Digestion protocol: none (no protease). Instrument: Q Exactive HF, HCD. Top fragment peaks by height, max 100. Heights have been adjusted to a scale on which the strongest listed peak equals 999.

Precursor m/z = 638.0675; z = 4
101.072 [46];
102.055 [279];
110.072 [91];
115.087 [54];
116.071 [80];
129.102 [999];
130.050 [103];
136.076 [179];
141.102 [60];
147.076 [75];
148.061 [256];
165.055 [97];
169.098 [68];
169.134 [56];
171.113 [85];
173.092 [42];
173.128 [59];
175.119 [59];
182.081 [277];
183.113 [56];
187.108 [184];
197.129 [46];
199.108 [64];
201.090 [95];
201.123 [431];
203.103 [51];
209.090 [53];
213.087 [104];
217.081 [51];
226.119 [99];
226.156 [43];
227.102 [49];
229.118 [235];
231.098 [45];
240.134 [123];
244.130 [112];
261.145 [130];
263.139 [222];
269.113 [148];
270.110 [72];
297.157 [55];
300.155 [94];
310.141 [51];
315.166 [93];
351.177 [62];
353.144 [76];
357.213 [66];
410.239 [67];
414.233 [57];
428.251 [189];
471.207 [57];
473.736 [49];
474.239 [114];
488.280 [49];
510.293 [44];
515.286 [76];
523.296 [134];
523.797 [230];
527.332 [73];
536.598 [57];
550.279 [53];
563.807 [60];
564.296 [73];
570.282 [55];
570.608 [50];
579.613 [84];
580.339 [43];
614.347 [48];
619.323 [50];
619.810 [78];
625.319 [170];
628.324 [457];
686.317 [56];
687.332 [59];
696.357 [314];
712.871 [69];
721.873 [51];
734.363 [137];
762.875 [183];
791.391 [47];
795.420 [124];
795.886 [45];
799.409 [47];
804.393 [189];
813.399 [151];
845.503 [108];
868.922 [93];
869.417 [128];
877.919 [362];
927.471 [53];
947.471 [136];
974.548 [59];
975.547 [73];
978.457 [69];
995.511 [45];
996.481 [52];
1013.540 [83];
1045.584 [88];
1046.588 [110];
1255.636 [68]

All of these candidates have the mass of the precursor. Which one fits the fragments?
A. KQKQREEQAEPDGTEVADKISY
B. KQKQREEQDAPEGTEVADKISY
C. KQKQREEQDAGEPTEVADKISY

Choice A (KQKQREEQAEPDGTEVADKISY). Series b and y, matched ions: 13 for A, 11 for B and 10 for C.

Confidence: confident, 99%
Peak annotations:
101.072  imm Q
102.055  imm E
136.076  imm Y
182.081  y_1
240.134  b_2-NH3
269.113  y_2
270.110  int PDG
300.155  int EVA
315.166  int ADK
357.213  int DKI
414.233  int VADK
428.251  int ADKI
510.293  y_4
563.807  b_9 2+
619.323  b_10-H2O 2+
619.810  b_10-NH3 2+
625.319  y_5
628.324  b_10 2+
696.357  y_6
734.363  b_12 2+
762.875  b_13 2+
795.420  y_7
804.393  b_14-H2O 2+
813.399  b_14 2+
868.922  b_15-H2O 2+
869.417  b_15-H2O 2+ 13C
877.919  b_15 2+
1255.636  b_10